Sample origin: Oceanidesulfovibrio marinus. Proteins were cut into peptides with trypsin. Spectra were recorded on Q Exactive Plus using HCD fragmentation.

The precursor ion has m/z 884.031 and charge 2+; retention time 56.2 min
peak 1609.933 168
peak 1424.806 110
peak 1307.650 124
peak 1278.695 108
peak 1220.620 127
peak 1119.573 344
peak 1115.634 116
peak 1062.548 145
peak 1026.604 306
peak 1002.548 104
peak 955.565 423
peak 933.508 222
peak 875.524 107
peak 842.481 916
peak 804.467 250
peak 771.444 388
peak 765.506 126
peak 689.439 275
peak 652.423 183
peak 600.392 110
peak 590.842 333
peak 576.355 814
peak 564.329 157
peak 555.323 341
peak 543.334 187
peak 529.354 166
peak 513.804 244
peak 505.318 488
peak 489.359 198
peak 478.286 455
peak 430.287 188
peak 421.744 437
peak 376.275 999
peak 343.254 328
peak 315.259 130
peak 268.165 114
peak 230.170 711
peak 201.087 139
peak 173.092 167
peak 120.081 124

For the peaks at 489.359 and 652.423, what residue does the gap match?
Here the gap is 163.064, a match for tyrosine (Y) with its residue mass of 163.063.

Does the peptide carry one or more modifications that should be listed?
Yes, the peptide is modified: a TMT 6/10/11-plex tag on the N-terminus, carbamidomethylation on C6 and a TMT 6/10/11-plex tag on K11.

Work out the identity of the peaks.
whole tag 230.170
a1 315.259
b1 343.254
y1 376.275
b2 430.287
y2 489.359
b3 529.354
b4 600.392
y3 652.423
y4 765.506
b7 1002.548
b8 1115.634
b9 1278.695
y10 1424.806

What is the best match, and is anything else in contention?
[TMT6plex]-LSVAEC[Carbamidomethyl]ILYLK[TMT6plex]
Confidence: confident, 99%

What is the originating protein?
asparagine synthase (glutamine-hydrolyzing) (DQK91_14100, A0A6P1ZE60), residues 175 to 185 (not unique: other genes encoding it, 1).

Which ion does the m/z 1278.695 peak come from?
The identity of the m/z 1278.695 peak is b9: the first 9 residues (LSVAECILY), charge 1+.

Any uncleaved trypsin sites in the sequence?
None were missed.

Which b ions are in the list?
b1, b2, b3, b4, b7, b8 and b9.